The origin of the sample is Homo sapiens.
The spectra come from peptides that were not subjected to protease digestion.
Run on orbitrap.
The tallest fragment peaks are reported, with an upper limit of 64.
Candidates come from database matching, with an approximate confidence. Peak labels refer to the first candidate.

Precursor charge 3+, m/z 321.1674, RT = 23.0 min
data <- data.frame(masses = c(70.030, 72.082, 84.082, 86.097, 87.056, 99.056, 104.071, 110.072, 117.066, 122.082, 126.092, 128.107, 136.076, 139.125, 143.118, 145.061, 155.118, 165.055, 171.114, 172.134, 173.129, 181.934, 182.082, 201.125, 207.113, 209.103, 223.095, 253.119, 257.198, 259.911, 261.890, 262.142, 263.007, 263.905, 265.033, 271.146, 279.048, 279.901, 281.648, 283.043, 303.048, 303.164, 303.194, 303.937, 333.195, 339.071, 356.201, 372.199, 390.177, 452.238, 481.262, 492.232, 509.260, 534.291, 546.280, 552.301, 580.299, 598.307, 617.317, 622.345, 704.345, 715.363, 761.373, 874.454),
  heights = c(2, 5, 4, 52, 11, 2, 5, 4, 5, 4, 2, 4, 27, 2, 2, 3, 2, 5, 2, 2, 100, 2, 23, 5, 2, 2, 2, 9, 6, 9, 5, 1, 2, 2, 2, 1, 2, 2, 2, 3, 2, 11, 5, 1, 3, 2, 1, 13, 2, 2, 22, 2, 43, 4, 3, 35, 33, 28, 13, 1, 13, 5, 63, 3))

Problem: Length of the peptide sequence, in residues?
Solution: The peptide is 9 residues long.

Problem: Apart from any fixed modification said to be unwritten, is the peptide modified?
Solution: No, there is none to report.

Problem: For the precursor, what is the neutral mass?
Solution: Neutral mass: 960.480 Da; formula: (m/z − 1.00728) × 3.

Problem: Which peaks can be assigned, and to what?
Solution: L/I immonium 86.097; H immonium 110.072; GS-CO internal 117.066; Y immonium 136.076; LG-CO internal 143.118; GS internal 145.061; LG internal 171.114; a2 173.129; y1 182.082; b2 201.125; HA internal 209.103; y2 253.119; GSAR internal 372.199; y3 390.177; SARH internal 452.238; y4 546.280; y5 617.317; y6 704.345; y7 761.373; y8 874.454

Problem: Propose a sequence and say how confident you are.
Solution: SLGSARHAY - 99%

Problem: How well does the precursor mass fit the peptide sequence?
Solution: The calculated m/z comes out at 321.1665, for an error of +2.7 ppm.

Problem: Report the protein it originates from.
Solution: Neural cell adhesion molecule L1 (L1CAM, P32004), residues 317 to 325.